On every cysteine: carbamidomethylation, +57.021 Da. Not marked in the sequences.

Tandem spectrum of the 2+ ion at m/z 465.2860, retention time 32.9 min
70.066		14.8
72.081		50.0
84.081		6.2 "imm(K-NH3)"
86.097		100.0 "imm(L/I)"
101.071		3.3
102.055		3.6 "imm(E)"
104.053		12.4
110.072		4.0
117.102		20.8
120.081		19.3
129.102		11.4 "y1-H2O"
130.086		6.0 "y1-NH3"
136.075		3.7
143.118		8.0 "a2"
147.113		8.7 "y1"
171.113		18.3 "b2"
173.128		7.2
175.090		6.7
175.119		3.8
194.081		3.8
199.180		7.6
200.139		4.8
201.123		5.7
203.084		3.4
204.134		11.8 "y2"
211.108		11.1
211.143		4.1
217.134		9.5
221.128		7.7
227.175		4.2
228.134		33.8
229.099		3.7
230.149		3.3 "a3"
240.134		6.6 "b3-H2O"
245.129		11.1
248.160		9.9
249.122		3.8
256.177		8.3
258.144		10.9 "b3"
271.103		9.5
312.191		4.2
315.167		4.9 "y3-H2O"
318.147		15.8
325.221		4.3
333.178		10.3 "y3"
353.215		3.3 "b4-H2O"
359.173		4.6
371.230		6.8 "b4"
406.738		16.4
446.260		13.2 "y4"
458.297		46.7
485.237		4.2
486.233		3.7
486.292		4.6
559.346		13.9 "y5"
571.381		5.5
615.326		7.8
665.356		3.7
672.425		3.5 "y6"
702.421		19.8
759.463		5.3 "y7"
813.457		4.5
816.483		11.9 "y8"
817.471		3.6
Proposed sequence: LGSLIIEGK
ID confidence: very high
Not ruled out: -
Calculated mass: 928.5593 Da
Error: -2.0 ppm
Explained intensity: 38%
Source protein: PurE domain-containing protein (PSYICH_LOCUS7516, A0A9P0GA29)
Location: 15-23
Organism: Psylliodes chrysocephalus
Neutral mass: 928.557 Da
Residues whose order the peaks leave open: none

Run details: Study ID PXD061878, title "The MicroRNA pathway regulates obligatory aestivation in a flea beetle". The sample derives from Psylliodes chrysocephalus. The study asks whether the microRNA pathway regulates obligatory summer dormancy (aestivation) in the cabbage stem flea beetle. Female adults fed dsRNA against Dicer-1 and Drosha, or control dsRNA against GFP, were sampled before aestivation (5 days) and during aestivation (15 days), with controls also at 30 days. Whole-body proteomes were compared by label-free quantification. The protease used was trypsin. Spectra from Q Exactive, fragmentation method HCD.